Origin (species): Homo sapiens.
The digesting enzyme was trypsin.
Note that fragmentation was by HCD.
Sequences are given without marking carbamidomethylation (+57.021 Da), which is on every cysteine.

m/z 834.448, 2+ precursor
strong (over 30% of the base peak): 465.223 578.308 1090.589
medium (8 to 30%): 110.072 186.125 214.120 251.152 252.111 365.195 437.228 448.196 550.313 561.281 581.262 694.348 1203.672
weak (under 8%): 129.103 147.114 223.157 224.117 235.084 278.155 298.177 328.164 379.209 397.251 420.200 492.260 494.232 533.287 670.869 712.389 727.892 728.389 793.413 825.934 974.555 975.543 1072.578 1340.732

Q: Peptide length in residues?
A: 15 amino acid residues.

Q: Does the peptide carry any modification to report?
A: No modification to report.

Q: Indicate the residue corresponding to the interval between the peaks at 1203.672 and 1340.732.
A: For a gap of 137.060, the match is histidine (H), with residue mass 137.059.

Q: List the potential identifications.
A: {"NVNHLPSLVLSDTMK": "near certain, 99%"}

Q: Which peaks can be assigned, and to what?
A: 1090.59: y10; 465.22: b4; 578.31: b5; 550.31: a5; 437.23: a4; 252.11: int(NH); 694.35: y6; 581.26: y5; 1203.67: y11; 365.20: int(NHL); 110.07: imm H; 214.12: b2; 186.13: a2; 251.15: int(HL); 561.28: b5-NH3; 448.20: b4-NH3; 825.93: parent-NH3++; 1072.58: y10-H2O; 278.16: y2; 147.11: y1; 298.18: int(LPS); 974.56: b9; 328.16: b3; 728.39: y13++ M+1; 1340.73: y12; 129.10: y1-H2O; 224.12: int(NH-CO); 793.41: y7; 727.89: y13++; 223.16: int(HL-CO); 494.23: y4; 670.87: y12++

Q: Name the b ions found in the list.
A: b2, b3, b4, b5 and b9.

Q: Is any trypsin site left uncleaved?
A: No.